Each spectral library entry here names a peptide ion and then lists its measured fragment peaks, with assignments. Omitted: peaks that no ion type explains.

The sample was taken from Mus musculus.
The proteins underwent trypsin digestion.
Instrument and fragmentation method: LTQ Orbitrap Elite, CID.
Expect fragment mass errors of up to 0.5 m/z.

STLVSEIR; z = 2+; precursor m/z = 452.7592
161.26   94 [a2]; 171.14   147 [b2-18]; 175.27   148 [y1]; 189.24   613 [b2]; 288.46   354 [y2]
302.25   78 [b3]; 373.44   234 [a4]; 383.57   24 [b4-18]; 401.50   486 [b4]; 504.33   999 [y4]
505.37   229 [y4 13C]; 603.73   431 [y5]; 617.45   39 [b6]; 716.64   398 [y6]; 717.48   22 [y6 13C]
Conf.: probable, 95%

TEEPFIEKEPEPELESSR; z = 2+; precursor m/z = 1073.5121
349.29   73 [y3]; 457.28   31 [b4]; 478.41   29 [y4]; 591.38   90 [y5]; 592.38   36 [y5 13C]
604.28   35 [b5]; 699.40   83 [b6-18]; 715.42   31 [y12^2+]; 717.51   124 [b6]; 817.57   269 [y7]
818.44   137 [y7 13C]; 846.54   102 [b7]; 1026.57   35 [y9-17]; 1043.51   999 [y9]; 1044.45   532 [y9 13C]
1085.54   149 [b9-18]; 1103.69   172 [b9]; 1104.53   49 [b9 13C]; 1154.64   92 [y10-18]; 1172.72   284 [y10]
1173.74   141 [y10 13C]; 1300.80   188 [y11]; 1301.79   155 [y11 13C]; 1329.74   47 [b11]; 1330.63   28 [b11 13C]
1411.86   36 [y12-18]; 1412.84   51 [y12-17]; 1429.79   204 [y12]; 1430.67   185 [y12 13C]; 1542.95   32 [y13]
1544.04   36 [y13 13C]; 1689.83   30 [y14]
Conf.: confident, 99%

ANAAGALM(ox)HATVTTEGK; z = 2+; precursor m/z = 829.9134
434.59   369 [y4]; 439.35   317 [b6-17]; 535.52   999 [y5]; 536.56   384 [y5 13C]; 634.45   428 [y6]
735.62   437 [y7]; 736.77   228 [y7 13C]; 794.71   252 [y16^2+]; 806.66   302 [y8]; 924.74   303 [b10]
943.54   673 [y9]; 1124.81   239 [b12]; 1186.77   226 [y11-17]; 1203.77   234 [y11]; 1207.76   206 [b13-18]
Conf.: confident, 99%

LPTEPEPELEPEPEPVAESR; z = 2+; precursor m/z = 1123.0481
391.38   55 [y3]; 413.47   42 [a4]; 423.41   130 [b4-18]; 441.36   231 [b4]; 462.40   80 [y4]
538.50   54 [b5]; 641.37   40 [y6-17]; 649.52   47 [b6-18]; 658.44   365 [y6]; 659.55   173 [y6 13C]
667.44   333 [b6]; 884.53   523 [y8]; 885.52   260 [y8 13C]; 893.64   94 [b8]; 1006.75   66 [b9]
1013.75   35 [y9]; 1110.62   999 [y10]; 1111.59   466 [y10 13C]; 1221.82   41 [y11-18]; 1222.80   45 [y11-17]
1239.62   246 [y11]; 1240.79   75 [y11 13C]; 1352.82   112 [y12]; 1578.86   284 [y14]; 1579.92   240 [y14 13C]
1805.05   268 [y16]; 1806.05   151 [y16 13C]
Conf.: confident, 99%

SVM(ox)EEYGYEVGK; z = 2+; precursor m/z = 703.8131
204.12   822 [y2]; 303.27   761 [y3]; 334.24   207 [b3]; 432.57   446 [y4]; 463.40   230 [b4]
574.34   491 [b5-18]; 575.25   143 [b5-18 13C]; 595.50   171 [y5]; 652.32   999 [y6]; 653.51   363 [y6 13C]
737.47   224 [b6-18]; 755.37   102 [b6]; 794.44   303 [b7-18]; 815.53   326 [y7]; 1073.64   178 [y9]
1086.65   103 [b9-18]; 1203.73   261 [b10]
Conf.: confident, 99%